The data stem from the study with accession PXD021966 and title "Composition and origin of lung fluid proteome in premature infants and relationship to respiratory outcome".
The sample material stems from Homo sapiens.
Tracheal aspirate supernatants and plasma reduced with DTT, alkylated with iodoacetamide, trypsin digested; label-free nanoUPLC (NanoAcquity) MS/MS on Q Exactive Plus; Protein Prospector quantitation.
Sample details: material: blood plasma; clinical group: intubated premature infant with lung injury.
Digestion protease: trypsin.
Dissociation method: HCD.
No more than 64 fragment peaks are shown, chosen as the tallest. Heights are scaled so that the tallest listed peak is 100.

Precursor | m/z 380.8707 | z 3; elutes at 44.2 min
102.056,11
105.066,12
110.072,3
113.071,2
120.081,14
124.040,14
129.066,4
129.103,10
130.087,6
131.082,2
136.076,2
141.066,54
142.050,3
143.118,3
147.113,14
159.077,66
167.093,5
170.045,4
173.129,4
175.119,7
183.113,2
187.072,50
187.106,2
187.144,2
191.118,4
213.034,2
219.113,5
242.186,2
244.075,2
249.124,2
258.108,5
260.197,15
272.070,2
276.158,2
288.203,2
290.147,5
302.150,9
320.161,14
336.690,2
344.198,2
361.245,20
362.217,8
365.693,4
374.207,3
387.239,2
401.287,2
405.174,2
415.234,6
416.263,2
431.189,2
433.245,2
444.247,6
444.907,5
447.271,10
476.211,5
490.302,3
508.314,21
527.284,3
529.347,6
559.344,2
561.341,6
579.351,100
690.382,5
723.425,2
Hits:
1. SC[+57.0215]GLH[+57.0215]QLLR (tentative)
Fragment assignments:
y7^2	447.271
y5^2	362.217
y1	175.119
y4	529.347
y8^2	527.284
Imm-H	110.072
y2	288.203
y5	723.425
y3	401.287